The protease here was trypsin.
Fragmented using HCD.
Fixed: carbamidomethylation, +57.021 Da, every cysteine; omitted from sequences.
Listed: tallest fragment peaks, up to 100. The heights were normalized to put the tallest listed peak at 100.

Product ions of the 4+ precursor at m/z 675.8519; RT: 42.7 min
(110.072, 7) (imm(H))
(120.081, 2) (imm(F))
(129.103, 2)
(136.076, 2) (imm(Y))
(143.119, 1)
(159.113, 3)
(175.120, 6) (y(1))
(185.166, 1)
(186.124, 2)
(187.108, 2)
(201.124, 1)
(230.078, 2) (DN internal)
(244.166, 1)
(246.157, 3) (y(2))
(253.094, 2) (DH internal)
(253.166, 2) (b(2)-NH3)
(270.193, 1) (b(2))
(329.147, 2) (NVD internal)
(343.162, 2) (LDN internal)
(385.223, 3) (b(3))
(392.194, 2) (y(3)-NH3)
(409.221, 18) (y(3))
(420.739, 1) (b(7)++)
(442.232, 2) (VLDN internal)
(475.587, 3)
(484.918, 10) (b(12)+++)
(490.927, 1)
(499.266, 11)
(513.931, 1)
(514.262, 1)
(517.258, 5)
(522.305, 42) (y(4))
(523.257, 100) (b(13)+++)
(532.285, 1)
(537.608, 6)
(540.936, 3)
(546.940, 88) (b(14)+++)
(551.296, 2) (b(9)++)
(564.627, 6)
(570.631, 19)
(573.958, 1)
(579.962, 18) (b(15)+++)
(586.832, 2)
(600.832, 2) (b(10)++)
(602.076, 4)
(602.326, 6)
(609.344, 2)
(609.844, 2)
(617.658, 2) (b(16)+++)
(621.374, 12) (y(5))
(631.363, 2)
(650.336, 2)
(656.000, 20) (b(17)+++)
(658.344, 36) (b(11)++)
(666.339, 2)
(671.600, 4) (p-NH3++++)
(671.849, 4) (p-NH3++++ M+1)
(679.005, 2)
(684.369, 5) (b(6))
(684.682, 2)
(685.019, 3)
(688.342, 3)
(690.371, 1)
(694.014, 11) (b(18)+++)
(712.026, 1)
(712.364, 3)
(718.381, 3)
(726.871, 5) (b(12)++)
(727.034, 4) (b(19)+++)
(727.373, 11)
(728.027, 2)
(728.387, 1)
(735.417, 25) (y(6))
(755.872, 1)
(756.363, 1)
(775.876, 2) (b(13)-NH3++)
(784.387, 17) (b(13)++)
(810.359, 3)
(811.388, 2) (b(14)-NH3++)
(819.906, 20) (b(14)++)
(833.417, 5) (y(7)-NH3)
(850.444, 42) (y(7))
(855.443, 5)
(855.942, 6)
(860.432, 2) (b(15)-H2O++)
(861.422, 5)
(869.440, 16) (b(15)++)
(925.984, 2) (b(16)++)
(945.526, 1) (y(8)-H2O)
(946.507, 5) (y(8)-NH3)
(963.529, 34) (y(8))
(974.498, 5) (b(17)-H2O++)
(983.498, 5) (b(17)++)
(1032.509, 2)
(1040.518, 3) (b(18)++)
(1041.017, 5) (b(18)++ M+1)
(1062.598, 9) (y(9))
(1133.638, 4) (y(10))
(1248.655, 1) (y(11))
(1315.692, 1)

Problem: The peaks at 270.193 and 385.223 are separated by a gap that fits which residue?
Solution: The gap amounts to 115.030; the matching residue is aspartate (D) at residue mass 115.027.

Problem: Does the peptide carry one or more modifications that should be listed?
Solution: None to report.

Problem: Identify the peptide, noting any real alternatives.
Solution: LRDIADRFNVDHDAVLDNVLYAR, confident

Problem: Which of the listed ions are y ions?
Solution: y1, y2, y3, y4, y5, y6, y7, y8, y9, y10 and y11.

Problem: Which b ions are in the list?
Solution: b2, b3, b6, b7, b9, b10, b11, b12, b13, b14, b15, b16, b17, b18 and b19.

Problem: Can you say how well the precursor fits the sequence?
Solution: The mass error is +0.2 ppm, as the calculated m/z is 675.8518.

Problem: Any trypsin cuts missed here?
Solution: Number missed: 2, directly after R2 and R7.